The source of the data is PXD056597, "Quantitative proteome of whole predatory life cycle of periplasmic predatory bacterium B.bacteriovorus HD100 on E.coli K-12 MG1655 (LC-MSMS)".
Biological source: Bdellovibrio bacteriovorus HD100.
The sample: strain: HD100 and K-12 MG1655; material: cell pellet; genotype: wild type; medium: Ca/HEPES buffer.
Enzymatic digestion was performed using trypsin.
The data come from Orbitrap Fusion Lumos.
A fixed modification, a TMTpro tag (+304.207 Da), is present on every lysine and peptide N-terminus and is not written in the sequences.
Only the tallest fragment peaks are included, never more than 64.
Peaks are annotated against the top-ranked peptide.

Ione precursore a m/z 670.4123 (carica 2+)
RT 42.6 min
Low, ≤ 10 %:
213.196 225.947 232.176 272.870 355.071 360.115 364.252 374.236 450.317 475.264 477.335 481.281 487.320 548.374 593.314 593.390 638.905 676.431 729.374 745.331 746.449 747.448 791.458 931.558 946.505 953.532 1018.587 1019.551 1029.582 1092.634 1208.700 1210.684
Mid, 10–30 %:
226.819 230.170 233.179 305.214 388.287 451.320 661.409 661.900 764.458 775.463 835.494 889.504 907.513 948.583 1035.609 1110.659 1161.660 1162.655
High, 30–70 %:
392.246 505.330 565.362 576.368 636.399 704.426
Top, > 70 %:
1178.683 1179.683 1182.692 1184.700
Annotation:
451.320  y1
565.362  y2
636.399  y3
764.458  y4
835.494  y5
948.583  y6
392.246  b1
505.330  b2
576.368  b3
704.426  b4
775.463  b5
889.504  b6
746.449  y4-H2O
931.558  y6-NH3
487.320  b2-H2O
364.252  a1
477.335  a2
548.374  a3
676.431  a4
661.409  precursor-H2O++
661.900  precursor-NH3++
305.214  intact tag
Call: SLAQANK
Match probability: 0.99
Competing matches: n/a
Modified residues: only the fixed ones; Formula: C46[13C]14H104N12[15N]4O17; Mass error: -1.2 ppm; Explained intensity: 44%; Bond coverage: 6 of 6; Source protein: Uncharacterized protein (Bd1072, Q6MP00); Precursor neutral mass: 1338.810 Da